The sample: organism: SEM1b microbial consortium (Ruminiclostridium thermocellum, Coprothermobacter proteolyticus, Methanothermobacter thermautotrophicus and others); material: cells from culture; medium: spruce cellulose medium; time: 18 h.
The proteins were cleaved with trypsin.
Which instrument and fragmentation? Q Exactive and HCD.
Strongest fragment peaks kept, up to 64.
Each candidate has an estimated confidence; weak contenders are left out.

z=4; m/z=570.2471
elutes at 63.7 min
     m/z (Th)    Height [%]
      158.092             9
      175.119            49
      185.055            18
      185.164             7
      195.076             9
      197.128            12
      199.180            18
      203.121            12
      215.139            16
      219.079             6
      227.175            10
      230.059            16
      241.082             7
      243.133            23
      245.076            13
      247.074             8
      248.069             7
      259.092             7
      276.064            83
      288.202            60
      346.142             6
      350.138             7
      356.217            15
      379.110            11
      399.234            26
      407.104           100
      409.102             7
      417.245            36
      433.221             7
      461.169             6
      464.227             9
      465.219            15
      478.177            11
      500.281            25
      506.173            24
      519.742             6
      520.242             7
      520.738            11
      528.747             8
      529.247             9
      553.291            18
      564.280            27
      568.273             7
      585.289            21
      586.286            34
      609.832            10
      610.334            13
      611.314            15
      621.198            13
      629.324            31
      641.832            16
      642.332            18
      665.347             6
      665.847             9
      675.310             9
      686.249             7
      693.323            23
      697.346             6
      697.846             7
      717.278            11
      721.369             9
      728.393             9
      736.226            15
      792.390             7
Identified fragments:
mz,ion
175.119,y1
288.202,y2
417.245,y3
564.280,y4
717.278,y5
465.219,y7++
586.286,y9++
276.064,b2
407.104,b3
506.173,b4
621.198,b5
736.226,b6
158.092,y1-NH3
399.234,y3-H2O
500.281,y4-CH4SO
350.138,y5-H2O++
433.221,y7-CH4SO++
520.738,y8-H2O++
248.069,a2
379.110,a3
478.177,a4
199.180,int LL-CO
215.139,int EL-CO
219.079,int DM-CO
227.175,int LL
241.082,int EE-H2O
243.133,int EL
245.076,int DE
247.074,int DM
259.092,int EE
346.142,int DMV
356.217,int ELL
461.169,int DMVD
Suggested sequence: C(+57.02)DMVDDEELLELVEM(+15.99)EIR + an aluminium ion in place of three protons (+23.958 Da) (site open)
P(correct): 90%
Alternatives: n/a
Source protein: Elongation factor Tu (tuf, A3DJ00)